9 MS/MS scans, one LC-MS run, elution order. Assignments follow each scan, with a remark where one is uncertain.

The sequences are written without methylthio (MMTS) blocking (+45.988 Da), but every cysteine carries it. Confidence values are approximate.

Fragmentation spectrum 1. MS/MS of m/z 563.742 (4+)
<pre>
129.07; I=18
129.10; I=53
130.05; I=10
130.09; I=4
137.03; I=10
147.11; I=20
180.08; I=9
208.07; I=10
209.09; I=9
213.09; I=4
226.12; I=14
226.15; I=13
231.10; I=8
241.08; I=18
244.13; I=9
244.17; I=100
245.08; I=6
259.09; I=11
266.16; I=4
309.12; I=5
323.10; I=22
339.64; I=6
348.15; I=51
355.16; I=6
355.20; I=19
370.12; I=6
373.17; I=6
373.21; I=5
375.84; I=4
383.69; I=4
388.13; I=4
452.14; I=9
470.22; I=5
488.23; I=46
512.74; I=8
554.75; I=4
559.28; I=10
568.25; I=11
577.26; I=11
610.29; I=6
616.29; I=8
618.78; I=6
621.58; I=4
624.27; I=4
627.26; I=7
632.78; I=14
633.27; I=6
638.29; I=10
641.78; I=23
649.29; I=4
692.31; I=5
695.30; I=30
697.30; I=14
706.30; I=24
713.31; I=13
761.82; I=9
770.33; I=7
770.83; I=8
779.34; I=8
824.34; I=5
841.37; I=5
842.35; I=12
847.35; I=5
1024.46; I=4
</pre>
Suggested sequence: DKEQHKEEEEEE[Dehydrated]NGADEPK [outside chance]; else DKEQHKEEEEE[Dehydrated]ENGADEPK [outside chance]; else DKEQHKEEE[Dehydrated]EEENGADEPK [outside chance]; else DKEQHKEEEE[Dehydrated]EENGADEPK [outside chance]
Ion assignments (top candidate): int GA (129.07) | y1-H2O (129.10) | y1-NH3 (130.09) | y1 (147.11) | int EE[Dehydrated]-CO (213.09) | b2-H2O (226.12) | y2-H2O (226.15) | int EE-CO (231.10) | int EE[Dehydrated] (241.08) | b2 (244.13) | y2 (244.17) | int DE (245.08) | int EE (259.09) | int HK (266.16) | b3-H2O (355.16) | y3-H2O (355.20) | int EEE[Dehydrated] (370.12) | b3 (373.17) | y3 (373.21) | b6++ (383.69) | int EEE (388.13) | y4-H2O (470.22) | y4 (488.23) | b8++ (512.74) | y5 (559.28) | b9-H2O++ (568.25) | b9++ (577.26) | a5 (610.29) | y6 (616.29) | b16+++ (627.26) | b10-H2O++ (632.78) | b10-NH3++ (633.27) | b5 (638.29) | b10++ (641.78) | b11-H2O++ (697.30) | b11++ (706.30) | y7-NH3 (713.31) | b12++ (761.82) | y8-NH3 (824.34) | y8 (841.37) | b14++ (847.35) | b8 (1024.46)

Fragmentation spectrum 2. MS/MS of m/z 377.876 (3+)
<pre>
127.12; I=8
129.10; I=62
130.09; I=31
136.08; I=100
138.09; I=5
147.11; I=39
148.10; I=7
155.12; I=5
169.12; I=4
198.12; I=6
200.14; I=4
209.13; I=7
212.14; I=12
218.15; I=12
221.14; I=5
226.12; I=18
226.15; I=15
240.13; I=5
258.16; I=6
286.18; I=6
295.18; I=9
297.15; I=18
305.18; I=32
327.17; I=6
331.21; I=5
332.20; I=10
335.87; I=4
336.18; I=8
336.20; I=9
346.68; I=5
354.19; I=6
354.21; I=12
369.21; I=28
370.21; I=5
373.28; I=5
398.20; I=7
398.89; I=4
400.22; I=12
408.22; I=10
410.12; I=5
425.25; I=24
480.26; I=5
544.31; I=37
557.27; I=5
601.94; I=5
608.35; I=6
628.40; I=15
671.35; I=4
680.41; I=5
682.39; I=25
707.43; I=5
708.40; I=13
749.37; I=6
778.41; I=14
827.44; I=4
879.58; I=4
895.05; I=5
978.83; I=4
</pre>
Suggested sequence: KPQAYGT[Dehydrated]VSAK [probable]
Ion assignments: y1-H2O (129.10) | y1-NH3 (130.09) | Imm-Y (136.08) | y1 (147.11) | int PQ-CO (198.12) | y2-H2O (200.14) | b2-NH3 (209.13) | y2 (218.15) | int PQ (226.12) | b2 (226.15) | int GT[Dehydrated]V (240.13) | int PQA (297.15) | y3 (305.18) | int GT[Dehydrated]VS (327.17) | b3-H2O (336.20) | y7++ (354.19) | b3 (354.21) | b4-NH3 (408.22) | b4 (425.25) | y6 (544.31) | y8 (778.41) | b8 (827.44)

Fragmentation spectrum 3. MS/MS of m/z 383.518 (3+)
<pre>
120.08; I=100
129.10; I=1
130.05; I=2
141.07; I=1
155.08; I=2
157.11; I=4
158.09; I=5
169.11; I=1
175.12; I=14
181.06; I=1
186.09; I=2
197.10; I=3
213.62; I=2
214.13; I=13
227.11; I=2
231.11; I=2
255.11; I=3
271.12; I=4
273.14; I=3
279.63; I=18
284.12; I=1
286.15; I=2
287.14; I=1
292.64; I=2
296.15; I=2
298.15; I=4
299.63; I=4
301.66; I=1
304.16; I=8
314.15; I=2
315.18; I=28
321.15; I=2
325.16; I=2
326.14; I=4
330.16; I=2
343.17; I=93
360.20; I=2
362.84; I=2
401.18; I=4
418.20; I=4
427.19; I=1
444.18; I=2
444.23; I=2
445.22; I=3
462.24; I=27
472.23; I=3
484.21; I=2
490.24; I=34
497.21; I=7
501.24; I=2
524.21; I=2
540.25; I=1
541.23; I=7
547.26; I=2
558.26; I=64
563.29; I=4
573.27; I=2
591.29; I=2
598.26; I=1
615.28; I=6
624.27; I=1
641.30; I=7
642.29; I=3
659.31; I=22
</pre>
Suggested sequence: RGEFTGT[Dehydrated]NER [probable]
Ion assignments: Imm-F (120.08) | int GT[Dehydrated] (141.07) | y1-H2O (157.11) | y1-NH3 (158.09) | y1 (175.12) | b2-NH3 (197.10) | b2 (214.13) | int GT[Dehydrated]N (255.11) | y5-NH3++ (271.12) | y5++ (279.63) | y2-H2O (286.15) | y2-NH3 (287.14) | b5++ (296.15) | y2 (304.16) | a3 (315.18) | y6-H2O++ (321.15) | b3-H2O (325.16) | b3-NH3 (326.14) | y6++ (330.16) | b3 (343.17) | y3-NH3 (401.18) | y3 (418.20) | a4 (462.24) | b4-H2O (472.23) | y4-NH3 (484.21) | b4 (490.24) | y4 (501.24) | y5-H2O (540.25) | y5-NH3 (541.23) | y5 (558.26) | a5 (563.29) | b5-H2O (573.27) | b5 (591.29) | y6-H2O (641.30) | y6 (659.31)

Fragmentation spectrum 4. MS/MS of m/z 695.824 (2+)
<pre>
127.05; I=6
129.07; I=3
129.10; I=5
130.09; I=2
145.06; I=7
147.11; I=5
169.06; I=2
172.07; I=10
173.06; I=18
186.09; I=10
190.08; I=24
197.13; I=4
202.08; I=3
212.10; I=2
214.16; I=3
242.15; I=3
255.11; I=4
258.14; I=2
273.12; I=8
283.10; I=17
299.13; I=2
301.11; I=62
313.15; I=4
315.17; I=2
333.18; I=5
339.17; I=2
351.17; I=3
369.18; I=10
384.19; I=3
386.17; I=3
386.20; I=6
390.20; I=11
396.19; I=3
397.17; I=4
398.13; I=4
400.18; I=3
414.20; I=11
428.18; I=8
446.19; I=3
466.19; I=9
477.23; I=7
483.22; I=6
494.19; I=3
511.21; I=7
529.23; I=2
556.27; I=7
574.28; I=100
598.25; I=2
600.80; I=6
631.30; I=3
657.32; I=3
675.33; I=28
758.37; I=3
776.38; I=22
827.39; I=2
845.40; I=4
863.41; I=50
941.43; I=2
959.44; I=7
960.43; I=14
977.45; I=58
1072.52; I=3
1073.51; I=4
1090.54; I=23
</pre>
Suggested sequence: N[Deamidated]GQLNSTTPSGGEK [secure]
Ion assignments: y1-H2O (129.10) | y1-NH3 (130.09) | a2 (145.06) | y1 (147.11) | b2 (173.06) | int GQ (186.09) | int NS (202.08) | int QL-CO (214.16) | int QL (242.15) | y2-H2O (258.14) | a3 (273.12) | b3-H2O (283.10) | int PSGG (299.13) | b3 (301.11) | y3-H2O (315.17) | y3 (333.18) | a4 (386.20) | y4 (390.20) | b4-H2O (396.19) | b4-NH3 (397.17) | b4 (414.20) | int PSGGE (428.18) | y5 (477.23) | b5-NH3 (511.21) | y6-H2O (556.27) | y6 (574.28) | b6-NH3 (598.25) | y12-H2O++ (600.80) | y7-H2O (657.32) | y7 (675.33) | y8-H2O (758.37) | y8 (776.38) | y9-H2O (845.40) | y9 (863.41) | y10-H2O (959.44) | y10-NH3 (960.43) | y10 (977.45) | y11-H2O (1072.52) | y11-NH3 (1073.51) | y11 (1090.54)

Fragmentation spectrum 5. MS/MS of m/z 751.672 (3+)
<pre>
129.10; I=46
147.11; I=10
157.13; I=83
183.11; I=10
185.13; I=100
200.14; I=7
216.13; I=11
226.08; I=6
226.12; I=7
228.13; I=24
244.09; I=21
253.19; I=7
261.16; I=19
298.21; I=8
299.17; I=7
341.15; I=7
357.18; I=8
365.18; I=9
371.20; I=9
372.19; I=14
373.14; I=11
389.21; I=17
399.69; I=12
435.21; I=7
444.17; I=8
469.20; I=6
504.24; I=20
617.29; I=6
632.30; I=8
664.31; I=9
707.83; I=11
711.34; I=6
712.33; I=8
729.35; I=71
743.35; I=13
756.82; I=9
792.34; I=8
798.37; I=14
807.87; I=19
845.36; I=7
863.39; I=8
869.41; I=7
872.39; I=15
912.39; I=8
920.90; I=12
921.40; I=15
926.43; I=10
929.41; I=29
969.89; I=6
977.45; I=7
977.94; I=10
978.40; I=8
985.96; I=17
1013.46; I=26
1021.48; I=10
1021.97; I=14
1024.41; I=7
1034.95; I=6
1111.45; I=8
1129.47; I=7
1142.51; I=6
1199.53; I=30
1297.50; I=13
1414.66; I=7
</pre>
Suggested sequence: LALNEEASKGESGAS[Phospho]PQDQNK [secure]
Ion assignments: y1-H2O (129.10) | y1 (147.11) | a2 (157.13) | b2 (185.13) | int LN-CO (200.14) | int SK (216.13) | int NE-H2O (226.08) | int PQ (226.12) | int LN (228.13) | int NE (244.09) | y2 (261.16) | b3 (298.21) | int ALN (299.17) | int PQD (341.15) | int LNE (357.18) | y6++ (365.18) | y3-H2O (371.20) | y3-NH3 (372.19) | int NEE (373.14) | y3 (389.21) | y7-H3PO4++ (399.69) | y8-H3PO4++ (435.21) | int NEEA (444.17) | int PQDQ (469.20) | y4 (504.24) | y5 (632.30) | y13-H3PO4++ (664.31) | y14-H3PO4++ (707.83) | y6-H2O (711.34) | y6-NH3 (712.33) | y6 (729.35) | y15-H3PO4++ (743.35) | y14++ (756.82) | y15++ (792.34) | y7-H3PO4 (798.37) | y16-H3PO4++ (807.87) | y8-H3PO4 (869.41) | y17-H3PO4++ (872.39) | y9-H3PO4 (926.43) | y18-H3PO4++ (929.41) | y18-NH3++ (969.89) | y18++ (978.40) | y19-H3PO4++ (985.96) | y10-H3PO4 (1013.46) | y20-H3PO4++ (1021.48) | y20-H3PO4++ 13C (1021.97) | y9 (1024.41) | y19++ (1034.95) | y10 (1111.45) | y11-H3PO4 (1142.51) | y12-H3PO4 (1199.53) | y12 (1297.50) | y14-H3PO4 (1414.66)

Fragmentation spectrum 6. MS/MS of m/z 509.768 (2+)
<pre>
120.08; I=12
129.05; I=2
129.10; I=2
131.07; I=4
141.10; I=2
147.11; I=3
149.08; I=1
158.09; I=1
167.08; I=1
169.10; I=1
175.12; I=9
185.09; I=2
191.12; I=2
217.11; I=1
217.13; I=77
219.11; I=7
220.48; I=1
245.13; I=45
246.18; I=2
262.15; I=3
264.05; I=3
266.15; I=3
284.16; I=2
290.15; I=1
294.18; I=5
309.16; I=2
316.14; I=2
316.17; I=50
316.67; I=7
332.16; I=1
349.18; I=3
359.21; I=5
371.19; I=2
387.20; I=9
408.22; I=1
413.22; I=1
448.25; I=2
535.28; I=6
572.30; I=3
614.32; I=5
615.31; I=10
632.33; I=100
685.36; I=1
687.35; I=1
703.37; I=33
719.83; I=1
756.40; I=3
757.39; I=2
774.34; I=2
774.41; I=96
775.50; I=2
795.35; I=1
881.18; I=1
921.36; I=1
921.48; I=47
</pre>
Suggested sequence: PFAAPSVSSR [secure]
Ion assignments: Imm-F (120.08) | int AP-CO (141.10) | y1-NH3 (158.09) | int PS-H2O (167.08) | int AP (169.10) | y1 (175.12) | int PS (185.09) | int FA-CO (191.12) | a2 (217.13) | int FA (219.11) | b2 (245.13) | y2 (262.15) | int PSV-H2O (266.15) | int PSV (284.16) | int FAA (290.15) | b3 (316.17) | y6++ (316.67) | y3-NH3 (332.16) | y3 (349.18) | a4 (359.21) | int PSVS (371.19) | b4 (387.20) | y4 (448.25) | y5 (535.28) | y6-H2O (614.32) | y6-NH3 (615.31) | y6 (632.33) | y7-H2O (685.36) | y7 (703.37) | y8-H2O (756.40) | b8 (757.39) | y8 (774.41) | y9 (921.48)

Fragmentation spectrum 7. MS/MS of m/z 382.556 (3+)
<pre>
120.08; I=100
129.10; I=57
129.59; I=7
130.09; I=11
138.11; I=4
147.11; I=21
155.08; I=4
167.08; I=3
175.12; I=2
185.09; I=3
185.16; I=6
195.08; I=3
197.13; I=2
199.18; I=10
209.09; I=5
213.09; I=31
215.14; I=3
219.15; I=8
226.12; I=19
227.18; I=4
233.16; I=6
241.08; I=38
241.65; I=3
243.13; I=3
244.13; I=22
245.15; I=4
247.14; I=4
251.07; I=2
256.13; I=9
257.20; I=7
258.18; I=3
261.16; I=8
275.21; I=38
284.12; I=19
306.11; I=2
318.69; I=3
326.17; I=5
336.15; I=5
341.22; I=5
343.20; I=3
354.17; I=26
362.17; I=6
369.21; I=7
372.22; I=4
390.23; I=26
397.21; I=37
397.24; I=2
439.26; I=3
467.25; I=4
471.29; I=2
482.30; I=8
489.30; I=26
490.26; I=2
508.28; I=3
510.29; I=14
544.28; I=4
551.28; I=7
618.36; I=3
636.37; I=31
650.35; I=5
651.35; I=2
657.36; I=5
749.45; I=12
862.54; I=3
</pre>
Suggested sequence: AT[Dehydrated]ELIFVDKK [favoured]; else ATE[Dehydrated]LIFVDKK [outside chance]
Ion assignments (top candidate): Imm-F (120.08) | y1-H2O (129.10) | y2-NH3++ (129.59) | y1-NH3 (130.09) | y2++ (138.11) | y1 (147.11) | b2 (155.08) | int T[Dehydrated]E-CO (185.09) | int T[Dehydrated]E-H2O (195.08) | int LI-CO (199.18) | int T[Dehydrated]E (213.09) | int EL-CO (215.14) | int FV-CO (219.15) | int LI (227.18) | int IF-CO (233.16) | int EL (243.13) | int DK (244.13) | y4++ (245.15) | int FV (247.14) | a3 (256.13) | y2-H2O (257.20) | y2-NH3 (258.18) | int IF (261.16) | y2 (275.21) | b3 (284.12) | y5++ (318.69) | int T[Dehydrated]EL (326.17) | int VDK (343.20) | int FVD (362.17) | a4 (369.21) | y3-H2O (372.22) | y3 (390.23) | b4 (397.21) | int T[Dehydrated]ELI (439.26) | y4-H2O (471.29) | a5 (482.30) | y4 (489.30) | int FVDK (490.26) | b5 (510.29) | y5-H2O (618.36) | y5 (636.37) | b6 (657.36) | y6 (749.45) | y7 (862.54)

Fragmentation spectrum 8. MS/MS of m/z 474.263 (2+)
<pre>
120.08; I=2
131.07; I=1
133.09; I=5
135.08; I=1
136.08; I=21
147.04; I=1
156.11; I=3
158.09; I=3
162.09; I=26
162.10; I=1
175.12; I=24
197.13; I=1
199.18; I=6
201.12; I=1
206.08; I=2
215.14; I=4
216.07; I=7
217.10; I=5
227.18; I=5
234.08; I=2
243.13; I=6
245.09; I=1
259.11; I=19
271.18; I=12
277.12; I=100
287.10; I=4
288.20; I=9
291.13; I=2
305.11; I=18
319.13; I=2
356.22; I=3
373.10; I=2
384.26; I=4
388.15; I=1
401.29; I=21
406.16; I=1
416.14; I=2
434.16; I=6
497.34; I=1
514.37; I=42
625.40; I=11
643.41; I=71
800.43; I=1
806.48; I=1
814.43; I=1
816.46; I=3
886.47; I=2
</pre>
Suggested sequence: [Delta:H(2)C(2)]-DYEIIIR [probable]
Ion assignments: Imm-Y (136.08) | y1-NH3 (158.09) | y1 (175.12) | int II-CO (199.18) | int EI-CO (215.14) | int II (227.18) | int EI (243.13) | y2-NH3 (271.18) | a2 (277.12) | b2-H2O (287.10) | y2 (288.20) | b2 (305.11) | int EII (356.22) | y3-NH3 (384.26) | y3 (401.29) | a3 (406.16) | b3-H2O (416.14) | b3 (434.16) | y4-NH3 (497.34) | y4 (514.37) | y5-H2O (625.40) | y5 (643.41) | y6 (806.48)

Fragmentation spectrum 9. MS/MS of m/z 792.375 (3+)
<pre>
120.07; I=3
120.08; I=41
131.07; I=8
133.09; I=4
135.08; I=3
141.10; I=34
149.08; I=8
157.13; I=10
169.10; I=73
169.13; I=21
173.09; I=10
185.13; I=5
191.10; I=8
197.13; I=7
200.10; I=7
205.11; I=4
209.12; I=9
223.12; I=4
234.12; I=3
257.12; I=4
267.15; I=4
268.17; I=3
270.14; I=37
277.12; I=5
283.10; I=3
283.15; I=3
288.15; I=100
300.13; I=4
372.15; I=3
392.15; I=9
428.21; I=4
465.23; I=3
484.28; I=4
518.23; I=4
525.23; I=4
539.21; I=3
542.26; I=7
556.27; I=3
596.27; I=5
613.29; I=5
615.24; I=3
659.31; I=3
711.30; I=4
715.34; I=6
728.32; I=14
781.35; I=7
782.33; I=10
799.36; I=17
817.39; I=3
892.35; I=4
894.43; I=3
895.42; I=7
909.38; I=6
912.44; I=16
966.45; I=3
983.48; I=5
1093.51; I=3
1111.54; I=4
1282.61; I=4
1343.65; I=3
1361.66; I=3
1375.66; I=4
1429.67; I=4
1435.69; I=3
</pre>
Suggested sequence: ALGDANADAIAQGNFFEDAPVPAT [secure]
Ion assignments: y1 (120.07) | Imm-F (120.08) | int AP-CO (141.10) | a2 (157.13) | int AP (169.10) | int PV-CO (169.13) | y2-H2O (173.09) | b2 (185.13) | y2 (191.10) | int PV (197.13) | int AQ (200.10) | int ANA (257.12) | int APV (268.17) | y3-H2O (270.14) | int FE (277.12) | y3 (288.15) | int QGN (300.13) | int DANA (372.15) | int FED (392.15) | b5 (428.21) | y5 (484.28) | b6-NH3 (525.23) | int FFED (539.21) | b6 (542.26) | b7-NH3 (596.27) | b7 (613.29) | b8-NH3 (711.30) | b8 (728.32) | b9-H2O (781.35) | b9-NH3 (782.33) | b9 (799.36) | b10-H2O (894.43) | b10-NH3 (895.42) | b10 (912.44) | b11-NH3 (966.45) | b11 (983.48) | b12 (1111.54) | b14 (1282.61) | b15 (1429.67)

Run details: The biological source of the sample is Marchantia polymorpha. Digestion of the proteins employed trypsin. Instrument: Orbitrap Exploris 480, HCD.